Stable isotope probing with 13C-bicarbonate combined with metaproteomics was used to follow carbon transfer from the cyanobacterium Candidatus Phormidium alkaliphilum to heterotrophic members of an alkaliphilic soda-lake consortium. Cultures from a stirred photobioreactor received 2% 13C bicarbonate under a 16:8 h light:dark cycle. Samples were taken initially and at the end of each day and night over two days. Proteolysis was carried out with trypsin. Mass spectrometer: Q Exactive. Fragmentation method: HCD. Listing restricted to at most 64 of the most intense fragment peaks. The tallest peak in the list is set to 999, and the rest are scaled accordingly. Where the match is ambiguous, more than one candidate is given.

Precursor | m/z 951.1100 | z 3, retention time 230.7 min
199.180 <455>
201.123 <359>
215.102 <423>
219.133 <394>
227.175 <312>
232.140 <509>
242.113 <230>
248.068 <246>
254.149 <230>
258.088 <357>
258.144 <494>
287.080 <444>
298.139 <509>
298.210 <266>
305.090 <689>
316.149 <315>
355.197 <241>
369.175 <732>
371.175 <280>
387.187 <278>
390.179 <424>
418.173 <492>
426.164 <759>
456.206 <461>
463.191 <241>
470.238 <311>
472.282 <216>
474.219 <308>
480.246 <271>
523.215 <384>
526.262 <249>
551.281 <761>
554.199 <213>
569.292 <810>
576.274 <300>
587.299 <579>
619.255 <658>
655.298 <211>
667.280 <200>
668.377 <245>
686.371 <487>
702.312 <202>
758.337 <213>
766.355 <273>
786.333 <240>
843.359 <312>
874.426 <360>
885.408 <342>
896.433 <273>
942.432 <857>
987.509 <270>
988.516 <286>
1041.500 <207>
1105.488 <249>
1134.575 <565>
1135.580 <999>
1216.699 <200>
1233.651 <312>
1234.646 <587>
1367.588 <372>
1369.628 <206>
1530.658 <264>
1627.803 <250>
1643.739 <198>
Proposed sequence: DVTASLVGPDAGKEMGVYFDYIC[+57.0215]SGLS
Probability correct: 90%
PTMs: carbamidomethylation on C23
Chemical formula: C125H191N29O43S2
Calculated monoisotopic mass: 2850.3092 Da
Backbone bonds with an ion: 9 of 26
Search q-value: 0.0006
Observed mass: 2850.308 Da
Residues whose order the peaks leave open: D1-V2, G8-V17, Y18-I22, C23-G25, L26-S27
Fragment ions: {"y_2-H2O": 201.123, "b_2": 215.102, "y_2": 219.133, "internal VGP": 254.149, "y_3-H2O": 258.144, "internal C[+57.0215]SG-H2O": 287.080, "b_3-H2O": 298.139, "internal C[+57.0215]SG": 305.090, "b_3": 316.149, "b_4-H2O": 369.175, "b_4": 387.187, "internal IC[+57.0215]SG": 418.173, "internal YFD": 426.164, "b_5-H2O": 456.206, "b_5": 474.219, "y_5": 523.215, "b_6-H2O": 569.292, "b_6": 587.299, "b_7": 686.371, "b_17": 1627.803}